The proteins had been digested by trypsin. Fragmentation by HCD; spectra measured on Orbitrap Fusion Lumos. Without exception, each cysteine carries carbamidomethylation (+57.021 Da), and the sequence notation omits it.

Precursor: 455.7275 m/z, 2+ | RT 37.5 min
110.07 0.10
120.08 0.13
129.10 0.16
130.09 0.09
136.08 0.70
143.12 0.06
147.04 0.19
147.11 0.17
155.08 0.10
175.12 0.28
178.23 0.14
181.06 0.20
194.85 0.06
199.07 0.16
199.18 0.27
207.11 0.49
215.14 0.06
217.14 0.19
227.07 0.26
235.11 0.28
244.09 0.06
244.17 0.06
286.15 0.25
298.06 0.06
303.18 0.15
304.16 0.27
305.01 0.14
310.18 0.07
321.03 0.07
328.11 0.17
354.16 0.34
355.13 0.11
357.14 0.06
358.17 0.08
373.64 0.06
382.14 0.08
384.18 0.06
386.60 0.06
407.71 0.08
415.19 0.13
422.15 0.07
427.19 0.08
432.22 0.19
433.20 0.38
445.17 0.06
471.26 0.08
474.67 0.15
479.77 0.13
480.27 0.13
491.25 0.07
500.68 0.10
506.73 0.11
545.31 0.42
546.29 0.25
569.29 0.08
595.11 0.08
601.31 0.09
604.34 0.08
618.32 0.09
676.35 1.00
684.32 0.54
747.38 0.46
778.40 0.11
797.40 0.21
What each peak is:
175.12 y1+ +R
303.18 y2+ +Q
432.22 y3+ +E
545.31 y4+ +L
676.35 y5+ +M
747.38 y6+ +A
235.11 b2+ +YA
286.15 y2-NH3+
415.19 y3-NH3+
207.11 a2+
136.08 imm. Y
Candidates:
#1 YAMLEQR: 99%
Modifications: none
Monoisotopic mass: 909.4378 Da
Precursor error: +2.9 ppm
Matched intensity: 38%
Bond coverage: 6 of 6
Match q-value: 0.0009
Order taken from the database: none